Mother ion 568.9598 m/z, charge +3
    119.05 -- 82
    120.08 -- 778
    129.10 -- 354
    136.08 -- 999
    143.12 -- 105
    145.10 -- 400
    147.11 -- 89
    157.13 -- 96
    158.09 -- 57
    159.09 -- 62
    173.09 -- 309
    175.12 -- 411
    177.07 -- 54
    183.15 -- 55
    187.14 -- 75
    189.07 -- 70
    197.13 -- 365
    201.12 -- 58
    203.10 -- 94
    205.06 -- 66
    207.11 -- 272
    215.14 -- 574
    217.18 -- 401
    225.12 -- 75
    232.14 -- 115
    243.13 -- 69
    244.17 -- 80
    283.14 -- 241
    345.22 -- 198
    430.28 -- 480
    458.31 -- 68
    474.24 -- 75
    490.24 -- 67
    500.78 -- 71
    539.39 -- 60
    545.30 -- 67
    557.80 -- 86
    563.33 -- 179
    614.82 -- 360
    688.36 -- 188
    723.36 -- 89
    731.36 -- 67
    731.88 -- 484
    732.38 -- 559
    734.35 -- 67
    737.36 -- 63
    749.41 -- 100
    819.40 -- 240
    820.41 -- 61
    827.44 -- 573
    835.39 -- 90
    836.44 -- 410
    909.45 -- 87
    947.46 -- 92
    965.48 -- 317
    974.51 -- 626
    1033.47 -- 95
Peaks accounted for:
175.12: y1
430.28: y4
545.30: y5
731.36: y7
500.78: y9++
557.80: y10++
614.82: y11++
688.36: y12++
731.88: y13++
243.13: b2
974.51: b8
158.09: y1-NH3
723.36: y13-NH3++
225.12: b2-H2O
215.14: a2
120.08: immonium F
732.38: y13++ isotope
Peptide: ELSFNNIRDADAAIR (0.99)
Modified residues: none; Molecular formula: C72H117N23O25; Monoisotopic mass: 1703.8591 Da; Mass error: -0.9 ppm; Matched intensity: 41%; Bonds covered: 9 of 14; Measured neutral mass: 1703.858 Da

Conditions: The sample was prepared from Streptococcus mutans serotype C. The sample: material: cytoplasmic membrane; medium: Terleckyj defined medium; genotype: srtA deletion. Proteins were digested with trypsin. Spectra were acquired on Q Exactive HF.